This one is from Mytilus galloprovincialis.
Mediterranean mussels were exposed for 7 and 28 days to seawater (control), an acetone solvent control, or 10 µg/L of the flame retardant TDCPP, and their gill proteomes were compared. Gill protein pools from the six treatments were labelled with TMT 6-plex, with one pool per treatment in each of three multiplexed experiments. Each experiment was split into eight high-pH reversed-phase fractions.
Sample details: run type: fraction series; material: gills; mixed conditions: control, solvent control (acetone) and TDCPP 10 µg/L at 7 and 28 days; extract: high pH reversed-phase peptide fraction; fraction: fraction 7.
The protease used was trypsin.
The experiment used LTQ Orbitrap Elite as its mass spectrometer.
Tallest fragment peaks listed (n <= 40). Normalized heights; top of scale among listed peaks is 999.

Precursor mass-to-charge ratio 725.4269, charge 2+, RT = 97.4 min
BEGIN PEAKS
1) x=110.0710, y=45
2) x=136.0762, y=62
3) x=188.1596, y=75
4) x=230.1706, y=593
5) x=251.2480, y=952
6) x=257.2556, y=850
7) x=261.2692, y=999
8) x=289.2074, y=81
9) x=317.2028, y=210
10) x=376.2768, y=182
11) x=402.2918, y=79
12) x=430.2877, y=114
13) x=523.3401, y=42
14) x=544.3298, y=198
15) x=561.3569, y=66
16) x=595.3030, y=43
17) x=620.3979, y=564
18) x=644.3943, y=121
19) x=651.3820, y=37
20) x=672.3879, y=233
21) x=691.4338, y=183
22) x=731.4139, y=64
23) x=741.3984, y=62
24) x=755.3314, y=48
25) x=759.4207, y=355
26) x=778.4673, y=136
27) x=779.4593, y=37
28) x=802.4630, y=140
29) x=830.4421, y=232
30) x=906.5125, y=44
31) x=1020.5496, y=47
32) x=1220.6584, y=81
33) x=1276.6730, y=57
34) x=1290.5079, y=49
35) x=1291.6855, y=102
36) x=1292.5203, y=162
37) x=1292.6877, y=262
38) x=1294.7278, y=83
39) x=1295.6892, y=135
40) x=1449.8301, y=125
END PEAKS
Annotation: {"y_1": 376.2768, "y_2": 523.3401, "y_3": 620.3979, "y_4": 691.4338, "y_5": 778.4673, "b_1": 317.2028, "b_2": 430.2877, "b_3": 544.3298, "b_4": 672.3879, "b_5": 759.4207, "a_1": 289.2074, "a_2": 402.2918, "a_4": 644.3943, "whole tag": 230.1706}
Candidates, best first:
* [TMT6plex]-SLNQSAPFK[TMT6plex] (99%)
PTMs: a TMT 6/10/11-plex tag on the N-terminus and a TMT 6/10/11-plex tag on K9
Calculated mass: 1448.8393 Da
Precursor error: -0.0 ppm
Matched intensity: 39%
Bond coverage: 8 of 8
Protein match: Fragile X mental retardation protein (MGAL_10B073588, A0A8B6G7G7)
Species: Mytilus galloprovincialis
Precursor neutral mass: 1448.839 Da
Order taken from the database: none